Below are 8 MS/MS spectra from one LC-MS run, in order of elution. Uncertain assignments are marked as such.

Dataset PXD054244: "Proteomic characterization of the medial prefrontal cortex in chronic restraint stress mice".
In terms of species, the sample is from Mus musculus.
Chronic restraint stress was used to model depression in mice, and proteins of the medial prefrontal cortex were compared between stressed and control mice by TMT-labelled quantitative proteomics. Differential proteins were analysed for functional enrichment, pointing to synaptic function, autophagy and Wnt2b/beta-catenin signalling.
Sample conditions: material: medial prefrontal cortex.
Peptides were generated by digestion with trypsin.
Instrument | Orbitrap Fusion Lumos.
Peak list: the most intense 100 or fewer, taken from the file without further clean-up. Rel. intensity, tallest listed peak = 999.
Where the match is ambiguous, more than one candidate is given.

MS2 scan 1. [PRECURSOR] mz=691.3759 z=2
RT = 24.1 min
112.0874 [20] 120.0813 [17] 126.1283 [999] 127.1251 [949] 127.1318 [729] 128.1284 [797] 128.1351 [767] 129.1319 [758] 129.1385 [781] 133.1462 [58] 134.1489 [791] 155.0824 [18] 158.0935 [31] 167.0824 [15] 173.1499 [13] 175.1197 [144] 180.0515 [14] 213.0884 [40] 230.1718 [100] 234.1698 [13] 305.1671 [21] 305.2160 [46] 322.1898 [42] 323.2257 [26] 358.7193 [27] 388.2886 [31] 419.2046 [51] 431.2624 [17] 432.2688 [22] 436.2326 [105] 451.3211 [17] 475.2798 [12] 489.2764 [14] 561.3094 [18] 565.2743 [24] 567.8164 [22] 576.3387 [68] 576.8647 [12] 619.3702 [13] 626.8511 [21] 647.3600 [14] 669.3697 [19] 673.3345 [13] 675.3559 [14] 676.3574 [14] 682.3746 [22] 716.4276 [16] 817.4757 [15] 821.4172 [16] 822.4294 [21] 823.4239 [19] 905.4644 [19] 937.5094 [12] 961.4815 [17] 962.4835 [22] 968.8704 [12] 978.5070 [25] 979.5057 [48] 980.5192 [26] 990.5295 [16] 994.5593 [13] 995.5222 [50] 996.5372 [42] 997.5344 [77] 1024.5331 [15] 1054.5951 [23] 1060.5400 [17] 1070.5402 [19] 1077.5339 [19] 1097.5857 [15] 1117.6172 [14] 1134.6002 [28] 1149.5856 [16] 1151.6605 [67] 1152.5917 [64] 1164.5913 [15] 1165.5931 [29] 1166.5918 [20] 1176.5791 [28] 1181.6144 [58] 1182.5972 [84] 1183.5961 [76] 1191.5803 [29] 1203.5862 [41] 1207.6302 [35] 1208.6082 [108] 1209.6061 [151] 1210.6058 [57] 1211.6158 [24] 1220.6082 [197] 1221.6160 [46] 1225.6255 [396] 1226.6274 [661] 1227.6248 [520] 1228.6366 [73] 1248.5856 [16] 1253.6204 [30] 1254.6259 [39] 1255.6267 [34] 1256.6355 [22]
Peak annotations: 175.1197 is y1 +R, 322.1898 is y2 +F, 436.2326 is y3 +N, 565.2743 is y4 +E, 1054.5951 is y6 +GK(tmtpro), 1151.6605 is y7 +P, 576.3387 is y7^2+, 626.8511 is y8^2+ +T, 817.4757 is b5, 1060.5400 is b7 +EN, 1207.6302 is b8 +F, 158.0935 is y1-NH3, 305.1671 is y2-NH3, 419.2046 is y3-NH3, 1134.6002 is y7-NH3, 567.8164 is y7-NH3^2+, 213.0884 is b2-H2O, 682.3746 is prec-H2O^2+, 716.4276 is PGK(tmtpro)E internal, 112.0874 is imm. R-NH3, 120.0813 is imm. F, 305.2160 is whole tag, 126.1283 is reporter ion, 127.1251 is reporter ion, 127.1318 is reporter ion, 128.1284 is reporter ion, 128.1351 is reporter ion, 129.1319 is reporter ion, 129.1385 is reporter ion, 133.1462 is reporter ion, 134.1489 is reporter ion
Candidate peptides:
* (ac)-STPGK(tmtpro)ENFR (90%)

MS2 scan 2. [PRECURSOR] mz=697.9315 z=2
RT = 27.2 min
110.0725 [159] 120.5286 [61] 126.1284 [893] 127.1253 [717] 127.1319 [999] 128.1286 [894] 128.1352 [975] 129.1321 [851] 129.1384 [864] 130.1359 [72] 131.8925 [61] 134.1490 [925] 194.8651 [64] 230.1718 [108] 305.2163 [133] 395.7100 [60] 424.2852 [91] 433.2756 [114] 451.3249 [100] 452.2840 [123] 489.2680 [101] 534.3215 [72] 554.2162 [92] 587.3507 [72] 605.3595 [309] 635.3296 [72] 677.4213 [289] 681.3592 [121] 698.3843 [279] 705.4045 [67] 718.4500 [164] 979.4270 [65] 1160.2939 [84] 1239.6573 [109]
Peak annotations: 451.3249 is y1 +K(tmtpro), 677.4213 is y3 +PE, 433.2756 is b1 +(tmtpro)-Q, 534.3215 is b2 +T, 605.3595 is b3 +A, 718.4500 is b4 +I, 587.3507 is b3-H2O, 305.2163 is whole tag, 126.1284 is reporter ion, 127.1253 is reporter ion, 127.1319 is reporter ion, 128.1286 is reporter ion, 128.1352 is reporter ion, 129.1321 is reporter ion, 129.1384 is reporter ion, 130.1359 is reporter ion, 134.1490 is reporter ion
Candidate peptides:
* (tmtpro)-QTAIPEK(tmtpro) (60%)
* anything else (40%)

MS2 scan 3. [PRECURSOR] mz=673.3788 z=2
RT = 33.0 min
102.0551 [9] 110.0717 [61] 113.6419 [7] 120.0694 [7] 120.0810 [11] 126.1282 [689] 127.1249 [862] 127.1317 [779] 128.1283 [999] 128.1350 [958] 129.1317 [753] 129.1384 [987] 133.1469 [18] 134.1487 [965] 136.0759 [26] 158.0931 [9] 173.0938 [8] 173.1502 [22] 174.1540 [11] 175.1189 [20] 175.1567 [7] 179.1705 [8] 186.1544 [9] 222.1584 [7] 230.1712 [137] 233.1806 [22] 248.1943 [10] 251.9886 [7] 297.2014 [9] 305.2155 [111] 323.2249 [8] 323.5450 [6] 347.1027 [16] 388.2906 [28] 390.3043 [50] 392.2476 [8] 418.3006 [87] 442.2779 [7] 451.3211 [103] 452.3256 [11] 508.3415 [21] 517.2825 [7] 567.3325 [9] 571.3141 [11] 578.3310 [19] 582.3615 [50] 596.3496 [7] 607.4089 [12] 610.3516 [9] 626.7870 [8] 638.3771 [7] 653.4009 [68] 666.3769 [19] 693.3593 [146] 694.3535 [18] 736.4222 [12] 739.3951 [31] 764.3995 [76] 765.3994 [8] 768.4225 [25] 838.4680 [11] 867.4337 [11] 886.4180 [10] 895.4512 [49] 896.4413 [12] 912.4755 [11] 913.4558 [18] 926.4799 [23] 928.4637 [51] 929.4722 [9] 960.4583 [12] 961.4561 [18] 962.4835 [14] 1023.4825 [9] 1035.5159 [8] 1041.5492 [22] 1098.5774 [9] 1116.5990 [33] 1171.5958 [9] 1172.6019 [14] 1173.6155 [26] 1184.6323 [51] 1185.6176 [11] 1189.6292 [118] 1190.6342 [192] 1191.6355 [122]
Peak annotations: no assignments
Candidate peptides: unassigned

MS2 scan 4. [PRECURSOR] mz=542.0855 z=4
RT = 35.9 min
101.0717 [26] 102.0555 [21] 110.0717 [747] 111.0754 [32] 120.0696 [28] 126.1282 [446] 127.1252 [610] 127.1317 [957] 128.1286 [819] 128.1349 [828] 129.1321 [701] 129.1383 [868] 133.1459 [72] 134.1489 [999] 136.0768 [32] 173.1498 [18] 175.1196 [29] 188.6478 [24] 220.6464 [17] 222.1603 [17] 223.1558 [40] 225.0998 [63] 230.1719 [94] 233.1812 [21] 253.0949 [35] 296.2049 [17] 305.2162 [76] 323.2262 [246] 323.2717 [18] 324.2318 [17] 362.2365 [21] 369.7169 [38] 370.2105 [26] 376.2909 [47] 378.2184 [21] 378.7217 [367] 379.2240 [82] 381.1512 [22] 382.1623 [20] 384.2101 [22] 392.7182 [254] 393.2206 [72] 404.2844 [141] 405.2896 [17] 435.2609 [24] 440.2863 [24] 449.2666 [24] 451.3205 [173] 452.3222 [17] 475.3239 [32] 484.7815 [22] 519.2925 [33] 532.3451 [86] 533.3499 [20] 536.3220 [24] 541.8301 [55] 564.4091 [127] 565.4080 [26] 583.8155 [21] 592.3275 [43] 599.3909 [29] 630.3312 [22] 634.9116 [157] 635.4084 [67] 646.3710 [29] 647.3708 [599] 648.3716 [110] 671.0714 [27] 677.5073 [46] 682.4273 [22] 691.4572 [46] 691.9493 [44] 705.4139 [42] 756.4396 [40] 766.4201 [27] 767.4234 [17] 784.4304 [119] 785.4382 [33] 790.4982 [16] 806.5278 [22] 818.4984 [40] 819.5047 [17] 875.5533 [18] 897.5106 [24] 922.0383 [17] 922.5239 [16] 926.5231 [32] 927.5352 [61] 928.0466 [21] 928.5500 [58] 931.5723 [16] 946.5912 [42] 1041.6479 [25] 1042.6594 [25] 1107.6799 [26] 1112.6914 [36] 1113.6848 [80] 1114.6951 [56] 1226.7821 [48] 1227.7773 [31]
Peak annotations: no assignments
Candidate peptides: not identified

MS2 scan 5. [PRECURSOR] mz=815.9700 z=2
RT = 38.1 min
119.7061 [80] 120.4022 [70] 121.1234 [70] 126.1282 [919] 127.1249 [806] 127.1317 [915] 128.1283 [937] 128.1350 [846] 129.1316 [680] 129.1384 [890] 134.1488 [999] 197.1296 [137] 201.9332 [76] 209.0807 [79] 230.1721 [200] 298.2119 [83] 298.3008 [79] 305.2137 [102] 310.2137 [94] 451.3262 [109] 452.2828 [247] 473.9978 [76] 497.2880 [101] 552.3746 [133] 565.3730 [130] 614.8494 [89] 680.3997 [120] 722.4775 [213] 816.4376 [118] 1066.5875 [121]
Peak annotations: no assignments
Candidate peptides: none found

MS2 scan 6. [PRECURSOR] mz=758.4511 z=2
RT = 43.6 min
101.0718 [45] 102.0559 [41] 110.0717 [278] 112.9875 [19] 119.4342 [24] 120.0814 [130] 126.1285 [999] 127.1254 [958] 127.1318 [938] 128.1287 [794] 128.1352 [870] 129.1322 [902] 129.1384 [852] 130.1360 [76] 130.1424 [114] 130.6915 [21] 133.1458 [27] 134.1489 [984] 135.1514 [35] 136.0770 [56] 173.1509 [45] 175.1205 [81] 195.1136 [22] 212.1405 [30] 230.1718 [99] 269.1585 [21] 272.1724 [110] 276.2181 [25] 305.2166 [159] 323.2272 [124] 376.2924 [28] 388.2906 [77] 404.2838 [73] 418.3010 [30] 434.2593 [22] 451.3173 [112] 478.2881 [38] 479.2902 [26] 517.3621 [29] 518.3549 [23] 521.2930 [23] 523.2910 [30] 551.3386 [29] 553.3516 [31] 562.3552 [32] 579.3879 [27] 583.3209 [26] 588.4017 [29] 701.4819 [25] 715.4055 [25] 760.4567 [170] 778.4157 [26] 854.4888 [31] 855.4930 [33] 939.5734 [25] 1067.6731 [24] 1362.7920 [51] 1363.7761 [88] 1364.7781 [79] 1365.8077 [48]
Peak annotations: no assignments
Candidate peptides: not identified

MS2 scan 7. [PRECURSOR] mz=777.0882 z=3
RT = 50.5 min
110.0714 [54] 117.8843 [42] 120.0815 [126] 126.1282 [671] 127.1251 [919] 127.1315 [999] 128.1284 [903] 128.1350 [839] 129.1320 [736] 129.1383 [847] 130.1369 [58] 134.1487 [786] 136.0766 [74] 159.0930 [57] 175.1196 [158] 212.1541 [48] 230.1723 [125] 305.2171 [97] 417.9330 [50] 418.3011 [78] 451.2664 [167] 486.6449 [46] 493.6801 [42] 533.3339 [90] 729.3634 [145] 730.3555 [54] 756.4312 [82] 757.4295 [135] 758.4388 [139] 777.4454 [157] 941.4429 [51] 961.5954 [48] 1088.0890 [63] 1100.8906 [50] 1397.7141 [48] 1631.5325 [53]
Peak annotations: 175.1196 is y1 +R, 451.2664 is y3 +YL, 729.3634 is y5 +YD, 941.4429 is y7 +PD, 418.3011 is b1 +(tmtpro)-L, 533.3339 is b2 +D, 120.0815 is imm. F, 136.0766 is imm. Y, 305.2171 is whole tag, 126.1282 is reporter ion, 127.1251 is reporter ion, 127.1315 is reporter ion, 128.1284 is reporter ion, 128.1350 is reporter ion, 129.1320 is reporter ion, 129.1383 is reporter ion, 130.1369 is reporter ion, 134.1487 is reporter ion
Candidate peptides:
* (tmtpro)-LDFFEK(tmtpro)PDYDYLR (90%)

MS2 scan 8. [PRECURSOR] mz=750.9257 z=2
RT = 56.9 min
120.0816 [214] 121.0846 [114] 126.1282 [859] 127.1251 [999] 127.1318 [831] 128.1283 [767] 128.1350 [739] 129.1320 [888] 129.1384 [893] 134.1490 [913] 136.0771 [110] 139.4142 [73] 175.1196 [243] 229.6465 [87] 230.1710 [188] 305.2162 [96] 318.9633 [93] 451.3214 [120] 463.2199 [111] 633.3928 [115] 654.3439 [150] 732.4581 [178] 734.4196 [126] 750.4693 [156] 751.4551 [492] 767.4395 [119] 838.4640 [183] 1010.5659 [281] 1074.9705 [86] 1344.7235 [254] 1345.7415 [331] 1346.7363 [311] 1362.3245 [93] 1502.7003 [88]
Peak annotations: 175.1196 is y1 +R, 734.4196 is y6, 1010.5659 is y8 +YL, 654.3439 is b3 +(tmtpro)-ADY, 838.4640 is b5 +LA, 463.2199 is DYLA internal, 120.0816 is imm. F, 136.0771 is imm. Y, 305.2162 is whole tag, 126.1282 is reporter ion, 127.1251 is reporter ion, 127.1318 is reporter ion, 128.1283 is reporter ion, 128.1350 is reporter ion, 129.1320 is reporter ion, 129.1384 is reporter ion, 134.1490 is reporter ion
Candidate peptides:
* (tmtpro)-ADYLALVFER (90%)